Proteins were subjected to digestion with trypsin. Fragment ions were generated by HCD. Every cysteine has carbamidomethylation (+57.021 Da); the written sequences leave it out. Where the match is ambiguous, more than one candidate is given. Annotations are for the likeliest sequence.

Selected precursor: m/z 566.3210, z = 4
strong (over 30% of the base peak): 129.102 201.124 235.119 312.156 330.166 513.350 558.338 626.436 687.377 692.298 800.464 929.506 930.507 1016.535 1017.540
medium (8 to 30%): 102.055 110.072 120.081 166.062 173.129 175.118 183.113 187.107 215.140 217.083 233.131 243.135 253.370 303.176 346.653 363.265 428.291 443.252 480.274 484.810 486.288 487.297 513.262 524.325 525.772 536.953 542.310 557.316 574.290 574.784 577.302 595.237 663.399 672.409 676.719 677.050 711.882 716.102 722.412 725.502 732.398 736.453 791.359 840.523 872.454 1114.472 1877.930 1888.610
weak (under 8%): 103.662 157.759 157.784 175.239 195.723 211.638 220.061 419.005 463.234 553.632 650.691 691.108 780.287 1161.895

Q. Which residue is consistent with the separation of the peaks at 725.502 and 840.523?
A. Between the peaks lies a gap of 115.021, matching aspartate (D), for which the residue mass is 115.027.

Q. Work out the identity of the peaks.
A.
110.07 → H immonium
120.08 → F immonium
129.10 → y1-18
235.12 → b2
346.65 → b6^2
463.23 → b4
484.81 → y8^2
513.26 → b13^3
513.35 → y4
524.33 → y13^3
574.29 → b10^2
626.44 → y5
663.40 → y11-18^2
672.41 → y11^2
676.72 → y17^3
677.05 → y17^3 isotope
692.30 → b6
711.88 → b12^2
722.41 → y18^3
725.50 → y6
736.45 → y12^2
791.36 → b7
840.52 → y7

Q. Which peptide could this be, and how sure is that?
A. PHIDNDVKLDFKDVLLRPK - near certain

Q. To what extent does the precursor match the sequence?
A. Computed m/z 566.3206, giving +0.7 ppm error.

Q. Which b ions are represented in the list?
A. b2, b4, b6, b7, b10, b12 and b13.

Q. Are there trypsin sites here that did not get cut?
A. The number of missed sites is 2: after K8 and K12.